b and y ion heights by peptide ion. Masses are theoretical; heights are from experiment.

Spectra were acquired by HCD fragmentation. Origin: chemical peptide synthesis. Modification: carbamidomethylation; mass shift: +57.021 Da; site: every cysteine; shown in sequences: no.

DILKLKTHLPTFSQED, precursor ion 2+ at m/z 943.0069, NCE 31
134.04 8 y1
229.12 48 b2
263.09 8 y2
342.20 20 b3
391.15 12 y3
470.30 10 b4
478.18 12 y4
531.84 8 b9^2
583.38 35 b5
625.25 10 y5
630.89 8 b11^2
704.42 21 b12^2
711.48 7 b6
726.29 3 y6
747.94 11 b13^2
772.41 12 y13^2
811.97 29 b14^2
823.35 100 y7
828.95 9 y14^2
876.49 30 b15^2
885.49 13 y15^2
936.43 21 y8
949.58 19 b8
1062.67 90 b9
1073.49 7 y9
1159.72 4 b10
1174.54 12 y10
1260.77 5 b11
1302.63 12 y11
1407.84 6 b12
1415.72 11 y12
1494.87 3 b13
1543.81 3 y13

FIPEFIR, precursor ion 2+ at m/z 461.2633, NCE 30
175.12 4 y1
261.16 7 b2
288.20 1 y2
331.19 78 y5^2
387.73 1 y6^2
435.27 16 y3
487.26 1 b4
564.31 16 y4
661.37 100 y5
774.45 1 y6

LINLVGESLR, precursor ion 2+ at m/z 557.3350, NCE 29
175.12 5 y1
227.18 27 b2
288.20 1 y2
330.69 1 y6^2
341.22 51 b3
375.24 7 y3
444.25 1 y8^2
454.30 15 b4
500.79 1 y9^2
504.28 7 y4
553.37 4 b5
561.30 95 y5
660.37 76 y6
773.45 25 y7
887.49 100 y8
1000.58 4 y9

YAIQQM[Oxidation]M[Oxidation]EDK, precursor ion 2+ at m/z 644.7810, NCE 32
147.11 6 y1
235.11 100 b2
262.14 13 y2
343.13 1 y5^2
348.19 11 b3
391.18 4 y3
407.16 1 y6^2
471.19 12 y7^2
476.25 3 b4
527.73 12 y8^2
538.22 13 y4
563.25 2 y9^2
604.31 1 b5
685.25 17 y5
751.34 1 b6
813.31 32 y6
941.37 33 y7
1054.45 17 y8
1125.49 7 y9
1142.45 1 b9

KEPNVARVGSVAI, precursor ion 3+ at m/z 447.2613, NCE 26
132.10 100 y1
203.14 22 y2
258.14 7 b2
398.23 3 b7^2
519.79 24 b10^2
569.32 45 b11^2
604.84 67 b12^2
606.34 14 y12^2
951.54 13 b9

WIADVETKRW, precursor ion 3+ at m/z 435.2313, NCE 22
205.10 1 y1
295.67 6 y4^2
300.17 7 b2
360.20 1 y5^2
361.20 1 y2
371.21 1 b3
409.73 20 y6^2
467.24 8 y7^2
486.23 1 b4
489.29 1 y3
502.76 100 y8^2
550.30 1 b9^2
559.30 55 y9^2
585.30 1 b5
590.34 5 y4
719.38 3 y5
818.45 1 y6
933.48 1 y7

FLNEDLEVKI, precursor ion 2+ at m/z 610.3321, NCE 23
132.10 3 y1
260.20 30 y2
261.16 43 b2
359.27 10 y3
375.20 9 b3
480.26 6 y8^2
488.31 6 y4
504.25 4 b4
536.80 6 y9^2
544.78 6 b9^2
619.27 4 b5
716.42 12 y6
732.36 3 b6
845.46 14 y7
861.40 7 b7
959.50 100 y8
1072.59 10 y9
1088.56 2 b9

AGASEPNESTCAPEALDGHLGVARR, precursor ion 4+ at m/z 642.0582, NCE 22
200.10 1 b3
287.14 1 b4
416.18 10 b5
433.26 2 y8^2
464.26 58 y13^3
487.94 8 y14^3
490.77 4 y9^2
541.28 5 y15^3
547.31 6 y10^2
574.96 4 y16^3
582.83 6 y11^2
647.35 6 y12^2
695.88 100 y13^2
717.35 22 y20^3
731.40 11 y14^2
756.32 3 b8
811.41 8 y15^2
843.35 2 b9
861.94 3 y16^2
905.45 2 y17^2
944.40 2 b10
1104.43 3 b11
1175.46 8 b12

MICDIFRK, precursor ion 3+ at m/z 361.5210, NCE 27
147.11 5 y1
152.11 1 y2^2
225.64 3 y3^2
245.13 8 b2
282.19 24 y4^2
303.21 12 y2
339.70 4 y5^2
405.16 2 b3
419.72 100 y6^2
450.28 62 y3
476.26 49 y7^2
520.19 3 b4
563.37 35 y4
678.39 58 y5
838.42 44 y6

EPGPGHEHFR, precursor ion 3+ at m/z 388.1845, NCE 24
175.12 6 y1
230.13 1 y3^2
322.19 4 y2
363.18 14 y5^2
391.69 27 y6^2
440.21 19 y7^2
459.25 6 y3
468.73 100 y8^2
517.25 8 y9^2
588.29 8 y4
782.37 5 y6